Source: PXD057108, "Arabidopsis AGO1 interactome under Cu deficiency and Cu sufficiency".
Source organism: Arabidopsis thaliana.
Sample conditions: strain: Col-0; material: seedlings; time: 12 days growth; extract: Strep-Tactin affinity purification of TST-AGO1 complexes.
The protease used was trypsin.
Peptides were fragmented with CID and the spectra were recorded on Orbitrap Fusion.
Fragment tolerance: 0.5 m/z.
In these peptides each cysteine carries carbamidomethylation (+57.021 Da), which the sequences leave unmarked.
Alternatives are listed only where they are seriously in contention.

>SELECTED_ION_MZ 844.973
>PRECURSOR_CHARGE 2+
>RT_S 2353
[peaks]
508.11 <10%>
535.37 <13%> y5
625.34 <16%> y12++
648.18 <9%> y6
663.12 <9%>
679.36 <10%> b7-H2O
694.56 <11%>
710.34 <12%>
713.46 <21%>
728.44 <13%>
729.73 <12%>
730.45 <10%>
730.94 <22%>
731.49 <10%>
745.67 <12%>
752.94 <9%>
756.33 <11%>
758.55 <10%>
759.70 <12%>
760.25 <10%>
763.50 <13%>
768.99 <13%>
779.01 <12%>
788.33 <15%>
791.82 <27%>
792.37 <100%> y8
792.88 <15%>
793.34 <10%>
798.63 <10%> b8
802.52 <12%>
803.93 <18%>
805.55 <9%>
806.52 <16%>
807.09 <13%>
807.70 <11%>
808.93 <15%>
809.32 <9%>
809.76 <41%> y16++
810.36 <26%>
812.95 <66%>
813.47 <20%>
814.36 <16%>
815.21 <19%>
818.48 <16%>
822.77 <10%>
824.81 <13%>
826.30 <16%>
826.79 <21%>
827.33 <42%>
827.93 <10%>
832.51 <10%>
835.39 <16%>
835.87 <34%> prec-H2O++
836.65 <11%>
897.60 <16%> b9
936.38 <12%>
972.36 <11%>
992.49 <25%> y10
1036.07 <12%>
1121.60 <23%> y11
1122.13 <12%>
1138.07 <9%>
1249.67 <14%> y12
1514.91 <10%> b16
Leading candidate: AVVVAKETVGSLGGM(+15.99)VR
Match confidence: firm
PTMs: oxidation on M15
Monoisotopic mass: 1687.9291 Da
Share of listed intensity explained: 29%
Backbone bonds with an ion: 9 of 16
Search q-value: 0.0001
Residues the ladder does not order: V2-A5, G10-S11, G13-V16